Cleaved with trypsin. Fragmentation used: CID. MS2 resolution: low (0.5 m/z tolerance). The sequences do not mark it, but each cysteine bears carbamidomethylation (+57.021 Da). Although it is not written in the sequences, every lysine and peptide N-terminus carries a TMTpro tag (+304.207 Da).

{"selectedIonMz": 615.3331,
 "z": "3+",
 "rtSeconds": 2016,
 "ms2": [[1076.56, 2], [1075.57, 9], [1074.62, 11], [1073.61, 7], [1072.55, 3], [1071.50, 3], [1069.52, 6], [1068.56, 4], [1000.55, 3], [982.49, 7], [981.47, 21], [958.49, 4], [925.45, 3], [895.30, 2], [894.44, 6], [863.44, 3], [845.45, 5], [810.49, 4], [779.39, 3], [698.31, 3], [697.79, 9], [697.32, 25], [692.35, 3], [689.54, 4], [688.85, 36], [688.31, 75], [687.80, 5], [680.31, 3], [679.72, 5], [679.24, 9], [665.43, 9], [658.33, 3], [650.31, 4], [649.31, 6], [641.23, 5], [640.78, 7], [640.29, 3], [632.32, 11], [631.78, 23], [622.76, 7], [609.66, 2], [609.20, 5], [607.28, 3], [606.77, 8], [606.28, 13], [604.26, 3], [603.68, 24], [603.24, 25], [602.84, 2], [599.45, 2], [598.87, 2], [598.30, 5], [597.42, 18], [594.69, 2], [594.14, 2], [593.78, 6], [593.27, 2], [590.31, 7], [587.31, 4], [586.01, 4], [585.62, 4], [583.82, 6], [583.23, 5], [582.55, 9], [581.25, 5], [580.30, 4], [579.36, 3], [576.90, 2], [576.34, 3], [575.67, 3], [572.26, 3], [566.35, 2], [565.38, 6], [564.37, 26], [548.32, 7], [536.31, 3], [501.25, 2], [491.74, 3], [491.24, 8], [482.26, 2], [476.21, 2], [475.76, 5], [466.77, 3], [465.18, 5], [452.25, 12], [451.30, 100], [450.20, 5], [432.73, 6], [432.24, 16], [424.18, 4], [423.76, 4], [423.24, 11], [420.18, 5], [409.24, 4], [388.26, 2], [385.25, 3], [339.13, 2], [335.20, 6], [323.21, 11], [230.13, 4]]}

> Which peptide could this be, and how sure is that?
1. ADNSSDSPTTLK (confidence 99%)

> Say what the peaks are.
y1 (451.30), y2 (564.37), y3 (665.43), y5 (863.44), y5++ (432.24), y6++ (475.76), b4 (692.35), b5 (779.39), b6 (894.44), b7 (981.47), b11++ (697.32), b3-H2O (587.31), b10-H2O++ (631.78), b11-H2O++ (688.31), b2 or b7++ (491.24), y1 M+1 (452.25), y2 M+1 (565.38), b6 M+1 (895.30), b7 M+1 (982.49)

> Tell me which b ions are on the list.
b4, b5, b6, b7 and b11.

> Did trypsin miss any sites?
None were missed.